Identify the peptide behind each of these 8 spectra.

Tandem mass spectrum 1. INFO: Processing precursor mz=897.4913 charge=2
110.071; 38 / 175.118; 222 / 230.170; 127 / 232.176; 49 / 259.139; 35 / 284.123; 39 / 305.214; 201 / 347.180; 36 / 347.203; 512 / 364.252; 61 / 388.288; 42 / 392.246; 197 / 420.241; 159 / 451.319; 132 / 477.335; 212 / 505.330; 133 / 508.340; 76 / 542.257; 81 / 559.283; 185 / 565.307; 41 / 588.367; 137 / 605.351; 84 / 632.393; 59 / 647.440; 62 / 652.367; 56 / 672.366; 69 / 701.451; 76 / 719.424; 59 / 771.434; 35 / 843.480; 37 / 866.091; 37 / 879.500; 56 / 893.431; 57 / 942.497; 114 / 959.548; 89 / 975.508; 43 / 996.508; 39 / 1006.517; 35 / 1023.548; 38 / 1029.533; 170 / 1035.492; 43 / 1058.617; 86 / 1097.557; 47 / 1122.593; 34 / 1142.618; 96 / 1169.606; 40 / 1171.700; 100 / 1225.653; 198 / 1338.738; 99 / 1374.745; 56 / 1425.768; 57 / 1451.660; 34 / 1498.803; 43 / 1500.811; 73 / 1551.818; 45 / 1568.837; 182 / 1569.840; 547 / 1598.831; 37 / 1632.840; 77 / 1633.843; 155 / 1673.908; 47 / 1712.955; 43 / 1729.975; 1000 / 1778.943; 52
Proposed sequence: (+304.21)-SIM(+15.99)ISGNVLPDATR
ID confidence: firm
Identified fragments: y1 +R (175.12); y3 +AT (347.20); y5 +PD (559.28); y6 +L (672.37); y7 +V (771.43); y9 +GN (942.50); y10 +S (1029.53); y11 +I (1142.62); b1 +(+304.21)-S (392.25); b2 +I (505.33); b3 +M(+15.99) (652.37); b7 (1023.55); y2-NH3 (259.14); y5-NH3 (542.26); y12-CH4SO (1225.65); y13-CH4SO (1338.74); b3-CH4SO (588.37); b4-CH4SO (701.45); b7-CH4SO (959.55); b7-NH3 (1006.52); b8-CH4SO (1058.62); b9-CH4SO (1171.70); b12-H2O (1500.81); a1 (364.25); a2 (477.34); int PDA (284.12); cleaved tag (305.21)

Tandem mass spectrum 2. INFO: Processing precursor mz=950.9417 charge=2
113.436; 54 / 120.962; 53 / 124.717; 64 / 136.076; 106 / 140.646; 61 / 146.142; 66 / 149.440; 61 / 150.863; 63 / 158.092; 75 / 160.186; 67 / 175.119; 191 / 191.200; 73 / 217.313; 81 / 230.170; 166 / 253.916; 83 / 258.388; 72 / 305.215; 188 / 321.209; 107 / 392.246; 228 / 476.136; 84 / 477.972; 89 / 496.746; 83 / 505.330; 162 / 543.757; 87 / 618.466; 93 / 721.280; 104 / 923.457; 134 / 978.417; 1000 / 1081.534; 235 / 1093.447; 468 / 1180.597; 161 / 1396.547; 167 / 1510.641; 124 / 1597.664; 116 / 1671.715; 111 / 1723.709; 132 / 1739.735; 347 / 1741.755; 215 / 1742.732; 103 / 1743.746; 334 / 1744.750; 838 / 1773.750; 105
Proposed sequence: [+304.2071]-SLTSDDSAVYYC[+45.9877]AR
ID confidence: good
Identified fragments: y1 +R (175.12); y5 (721.28); y8 +SAV (978.42); y9 +D (1093.45); y12 +TSD (1396.55); b1 +[+304.2071]-S (392.25); b2 +L (505.33); b6 (923.46); b8 +SA (1081.53); b9 +V (1180.60); y1-NH3 (158.09); imm. Y (136.08); cleaved tag (305.22)

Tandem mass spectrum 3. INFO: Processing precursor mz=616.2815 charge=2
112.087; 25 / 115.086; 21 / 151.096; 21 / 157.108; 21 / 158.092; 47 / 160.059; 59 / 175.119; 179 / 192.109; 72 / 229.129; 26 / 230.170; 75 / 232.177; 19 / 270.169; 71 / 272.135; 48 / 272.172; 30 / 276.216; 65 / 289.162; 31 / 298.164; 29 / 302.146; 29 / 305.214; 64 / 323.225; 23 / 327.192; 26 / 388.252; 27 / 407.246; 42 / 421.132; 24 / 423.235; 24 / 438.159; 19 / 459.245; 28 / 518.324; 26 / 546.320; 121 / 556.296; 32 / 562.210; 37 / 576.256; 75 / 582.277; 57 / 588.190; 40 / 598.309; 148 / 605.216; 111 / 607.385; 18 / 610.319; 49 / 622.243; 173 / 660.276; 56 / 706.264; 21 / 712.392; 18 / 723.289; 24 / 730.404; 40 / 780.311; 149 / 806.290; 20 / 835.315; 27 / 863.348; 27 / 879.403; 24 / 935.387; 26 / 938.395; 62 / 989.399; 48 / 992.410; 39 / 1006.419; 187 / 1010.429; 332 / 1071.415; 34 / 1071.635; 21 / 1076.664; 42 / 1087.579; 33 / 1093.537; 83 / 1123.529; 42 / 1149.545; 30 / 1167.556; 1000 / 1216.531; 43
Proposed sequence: [+304.2071]-M[+15.9949]GTPSC[+45.9877]NR
ID confidence: good
Identified fragments: y1 +R (175.12); y2 +N (289.16); y3 +C[+45.9877] (438.16); y5 +PS (622.24); y6 +T (723.29); y7 +G (780.31); b3 +[+304.2071]-M[+15.9949]GT (610.32); y1-H2O (157.11); y1-NH3 (158.09); y2-NH3 (272.14); y3-NH3 (421.13); y5-NH3 (605.22); y6-NH3 (706.26); b3-CH4SO (546.32); b5-CH4SO (730.40); b6-CH4SO (879.40); imm. R-NH3 (112.09); cleaved tag (305.21)

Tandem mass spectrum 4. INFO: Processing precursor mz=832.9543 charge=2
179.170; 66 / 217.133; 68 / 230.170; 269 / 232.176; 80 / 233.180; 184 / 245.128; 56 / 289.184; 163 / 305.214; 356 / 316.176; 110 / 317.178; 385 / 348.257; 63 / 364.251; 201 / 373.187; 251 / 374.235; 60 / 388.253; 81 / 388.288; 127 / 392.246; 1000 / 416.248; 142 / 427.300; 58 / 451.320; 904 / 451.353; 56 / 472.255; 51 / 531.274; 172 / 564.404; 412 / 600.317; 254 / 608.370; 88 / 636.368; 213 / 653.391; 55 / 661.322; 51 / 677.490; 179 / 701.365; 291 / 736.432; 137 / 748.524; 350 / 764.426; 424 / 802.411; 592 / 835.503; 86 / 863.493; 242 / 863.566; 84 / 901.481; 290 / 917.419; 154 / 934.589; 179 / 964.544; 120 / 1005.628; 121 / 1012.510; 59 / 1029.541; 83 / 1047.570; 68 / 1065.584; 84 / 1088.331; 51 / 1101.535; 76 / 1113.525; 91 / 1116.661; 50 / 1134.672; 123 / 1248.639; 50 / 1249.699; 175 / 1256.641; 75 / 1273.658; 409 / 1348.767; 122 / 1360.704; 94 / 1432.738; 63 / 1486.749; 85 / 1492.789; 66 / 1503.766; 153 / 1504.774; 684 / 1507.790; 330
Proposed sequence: [+304.2071]-SPFQVTTC[+45.9877]K[+304.2071]
ID confidence: good
Identified fragments: y1 +K[+304.2071] (451.32); y2 +C[+45.9877] (600.32); y3 +T (701.37); y4 +T (802.41); y5 +V (901.48); y6 +Q (1029.54); y8 +PF (1273.66); b1 +[+304.2071]-S (392.25); b3 +PF (636.37); b4 +Q (764.43); b5 +V (863.49); b6 +T (964.54); b7 +T (1065.58); y6-NH3 (1012.51); y8-NH3 (1256.64); b7-H2O (1047.57); a1 (364.25); a3 (608.37); a4 (736.43); a5 (835.50); int PF-CO (217.13); int PF (245.13); int PFQ (373.19); int PFQV (472.26); cleaved tag (305.21)

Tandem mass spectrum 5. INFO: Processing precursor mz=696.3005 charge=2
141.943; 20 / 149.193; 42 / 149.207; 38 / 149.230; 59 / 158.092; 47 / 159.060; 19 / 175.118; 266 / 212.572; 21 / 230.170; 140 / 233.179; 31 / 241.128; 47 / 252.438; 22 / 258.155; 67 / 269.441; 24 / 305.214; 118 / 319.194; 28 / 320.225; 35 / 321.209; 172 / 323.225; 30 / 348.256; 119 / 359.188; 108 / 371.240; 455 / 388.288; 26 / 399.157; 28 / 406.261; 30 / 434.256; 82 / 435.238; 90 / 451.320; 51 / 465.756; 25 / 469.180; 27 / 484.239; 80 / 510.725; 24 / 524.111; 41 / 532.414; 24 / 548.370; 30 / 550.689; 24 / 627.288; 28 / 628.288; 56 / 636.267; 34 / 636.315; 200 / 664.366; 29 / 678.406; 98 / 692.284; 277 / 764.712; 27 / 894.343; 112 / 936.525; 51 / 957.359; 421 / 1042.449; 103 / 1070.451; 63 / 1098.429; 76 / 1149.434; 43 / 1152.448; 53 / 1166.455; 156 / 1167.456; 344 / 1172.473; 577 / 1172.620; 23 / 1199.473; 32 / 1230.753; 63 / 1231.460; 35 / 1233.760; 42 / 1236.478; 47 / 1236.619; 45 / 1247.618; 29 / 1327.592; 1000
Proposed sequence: [+304.2071]-ESDC[+45.9877]GDIM[+15.9949]R
ID confidence: good
Identified fragments: y1 +R (175.12); y3 +IM[+15.9949] (435.24); b1 +[+304.2071]-E (434.26); b3 +SD (636.32); b6 +C[+45.9877]GD (957.36); b7 +I (1070.45); y1-NH3 (158.09); y2-CH4SO (258.16); y3-CH4SO (371.24); y6-CH4SO (692.28); y8-CH4SO (894.34); b8-H2O (1199.47); a1 (406.26); a7 (1042.45); cleaved tag (305.21)

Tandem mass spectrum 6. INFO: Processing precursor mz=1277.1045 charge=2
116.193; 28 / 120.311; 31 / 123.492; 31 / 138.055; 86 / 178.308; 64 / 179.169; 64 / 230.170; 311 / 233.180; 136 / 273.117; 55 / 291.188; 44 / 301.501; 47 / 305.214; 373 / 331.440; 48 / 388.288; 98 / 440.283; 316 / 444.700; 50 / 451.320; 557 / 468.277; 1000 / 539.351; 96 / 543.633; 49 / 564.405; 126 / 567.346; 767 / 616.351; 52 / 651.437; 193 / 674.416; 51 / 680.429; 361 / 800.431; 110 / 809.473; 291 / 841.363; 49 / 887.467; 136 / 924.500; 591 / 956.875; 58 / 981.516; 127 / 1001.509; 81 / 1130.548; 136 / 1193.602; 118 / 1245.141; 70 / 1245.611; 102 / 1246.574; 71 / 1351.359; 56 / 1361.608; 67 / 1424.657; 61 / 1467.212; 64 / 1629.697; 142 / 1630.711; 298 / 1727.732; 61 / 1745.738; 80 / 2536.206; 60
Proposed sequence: [+304.2071]-YVLEDGPDDDENSC[+45.9877]SLK[+304.2071]
ID confidence: good
Identified fragments: y1 +K[+304.2071] (451.32); y2 +L (564.41); y3 +S (651.44); y4 +C[+45.9877] (800.43); y5 +S (887.47); y6 +N (1001.51); y7 +E (1130.55); y12 (1629.70); b1 +[+304.2071]-Y (468.28); b2 +V (567.35); b3 +L (680.43); b4 +E (809.47); b5 +D (924.50); b6 +G (981.52); b8 +PD (1193.60); a1 (440.28); a2 (539.35); cleaved tag (305.21)

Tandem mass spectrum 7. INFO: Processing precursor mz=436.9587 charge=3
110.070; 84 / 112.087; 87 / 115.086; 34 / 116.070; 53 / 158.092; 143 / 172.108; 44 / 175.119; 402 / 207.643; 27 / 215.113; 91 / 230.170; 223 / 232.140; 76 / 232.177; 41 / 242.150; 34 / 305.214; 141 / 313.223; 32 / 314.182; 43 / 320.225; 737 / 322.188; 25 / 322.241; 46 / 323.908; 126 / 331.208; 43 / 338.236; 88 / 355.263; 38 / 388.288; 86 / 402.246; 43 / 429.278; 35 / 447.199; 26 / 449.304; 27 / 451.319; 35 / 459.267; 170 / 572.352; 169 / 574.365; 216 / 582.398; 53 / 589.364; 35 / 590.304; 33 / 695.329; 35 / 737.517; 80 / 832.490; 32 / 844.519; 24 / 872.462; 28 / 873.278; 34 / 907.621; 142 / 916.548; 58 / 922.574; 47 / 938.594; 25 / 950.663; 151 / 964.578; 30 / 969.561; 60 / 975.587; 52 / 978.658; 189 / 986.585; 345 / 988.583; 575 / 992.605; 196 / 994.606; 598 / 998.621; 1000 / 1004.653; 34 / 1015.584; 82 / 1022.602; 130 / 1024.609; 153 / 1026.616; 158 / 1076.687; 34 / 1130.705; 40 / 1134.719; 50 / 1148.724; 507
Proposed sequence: (+304.21)-K(+304.21)IGAVGR
ID confidence: firm
Identified fragments: y1 +R (175.12); y2 +G (232.14); y3 +V (331.21); y4 +A (402.25); y5 +G (459.27); y6 +I (572.35); b1 +(+304.21)-K(+304.21) (737.52); b3 +IG (907.62); b4 +A (978.66); y1-NH3 (158.09); y2-NH3 (215.11); y3-NH3 (314.18); a4 (950.66); imm. R-NH3 (112.09); cleaved tag (305.21)

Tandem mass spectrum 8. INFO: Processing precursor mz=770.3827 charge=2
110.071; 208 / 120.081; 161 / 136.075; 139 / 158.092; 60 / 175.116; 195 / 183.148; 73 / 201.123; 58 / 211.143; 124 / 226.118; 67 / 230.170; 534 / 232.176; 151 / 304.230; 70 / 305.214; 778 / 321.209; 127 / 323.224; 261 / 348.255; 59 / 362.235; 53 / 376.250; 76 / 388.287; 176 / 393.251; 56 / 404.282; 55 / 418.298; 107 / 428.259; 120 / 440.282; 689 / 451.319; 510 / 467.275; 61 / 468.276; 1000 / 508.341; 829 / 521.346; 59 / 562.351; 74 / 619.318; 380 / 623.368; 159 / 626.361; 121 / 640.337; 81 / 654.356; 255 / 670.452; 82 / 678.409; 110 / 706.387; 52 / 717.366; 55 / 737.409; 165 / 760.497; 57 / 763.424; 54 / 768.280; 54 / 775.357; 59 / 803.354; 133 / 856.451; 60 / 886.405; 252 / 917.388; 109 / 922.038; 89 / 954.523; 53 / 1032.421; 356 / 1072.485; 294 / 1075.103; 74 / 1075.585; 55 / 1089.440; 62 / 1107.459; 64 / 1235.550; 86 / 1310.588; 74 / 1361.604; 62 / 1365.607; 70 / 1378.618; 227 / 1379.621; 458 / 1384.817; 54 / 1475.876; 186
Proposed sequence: [+304.2071]-YWC[+45.9877]NDGK[+304.2071]
ID confidence: good
Identified fragments: y1 +K[+304.2071] (451.32); y2 +G (508.34); y3 +D (623.37); y4 +N (737.41); y5 +C[+45.9877] (886.41); y6 +W (1072.49); b1 +[+304.2071]-Y (468.28); b2 +W (654.36); b3 +C[+45.9877] (803.35); b4 +N (917.39); b5 +D (1032.42); b6 +G (1089.44); a1 (440.28); a2 (626.36); a3 (775.36); imm. Y (136.08); cleaved tag (305.21)

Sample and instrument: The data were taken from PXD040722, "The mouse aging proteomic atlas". This one is from Mus musculus. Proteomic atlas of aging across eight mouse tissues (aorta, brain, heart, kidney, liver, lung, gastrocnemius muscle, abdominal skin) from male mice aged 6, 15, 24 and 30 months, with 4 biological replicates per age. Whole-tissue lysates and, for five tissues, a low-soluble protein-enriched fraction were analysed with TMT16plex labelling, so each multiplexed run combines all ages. Proteins were proteolysed with trypsin. Instrument of acquisition: Orbitrap Fusion Lumos.